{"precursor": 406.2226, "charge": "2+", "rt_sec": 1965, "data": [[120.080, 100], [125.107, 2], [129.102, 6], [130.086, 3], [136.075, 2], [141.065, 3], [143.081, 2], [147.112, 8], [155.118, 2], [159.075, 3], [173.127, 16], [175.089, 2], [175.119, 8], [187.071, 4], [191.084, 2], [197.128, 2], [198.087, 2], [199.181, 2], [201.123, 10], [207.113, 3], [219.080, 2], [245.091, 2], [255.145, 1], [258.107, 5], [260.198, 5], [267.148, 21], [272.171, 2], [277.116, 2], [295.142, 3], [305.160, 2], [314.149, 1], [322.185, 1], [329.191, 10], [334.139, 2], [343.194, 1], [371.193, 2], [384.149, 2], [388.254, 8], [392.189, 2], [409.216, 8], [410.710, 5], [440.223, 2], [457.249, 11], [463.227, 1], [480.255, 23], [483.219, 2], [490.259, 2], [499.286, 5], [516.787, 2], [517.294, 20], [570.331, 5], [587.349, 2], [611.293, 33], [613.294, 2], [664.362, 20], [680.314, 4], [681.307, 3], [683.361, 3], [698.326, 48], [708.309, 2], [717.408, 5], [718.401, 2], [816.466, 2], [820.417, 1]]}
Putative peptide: FFEGALK (confidence 0.99)
Modified residues: none
Chemical formula: C40H58N8O10
Theoretical neutral mass: 810.4276 Da
Error: +3.8 ppm
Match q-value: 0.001
Species: Caenorhabditis elegans
Residues the ladder does not order: G4-A5
Peak labels: 120.080 (immonium F), 267.148 (a(2)), 664.362 (y(6)), 517.294 (y(5)), 388.254 (y(4)), 147.112 (y(1)), 129.102 (y(1)-H2O), 258.107 (EGA internal), 260.198 (y(2)), 499.286 (y(5)-H2O), 187.071 (EG internal), 295.142 (b(2)), 130.086 (y(1)-NH3), 159.075 (EG-CO internal), 334.139 (FEG internal), 277.116 (FE internal), 371.193 (EGAL internal)

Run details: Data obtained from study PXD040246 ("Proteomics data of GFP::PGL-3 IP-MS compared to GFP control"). The material is from Caenorhabditis elegans. Sample conditions: material: embryos; treatment: heat stress (26 °C); extract: GFP-Trap immunoprecipitation. Proteins were subjected to digestion with trypsin. Setup: Orbitrap Exploris 480, HCD.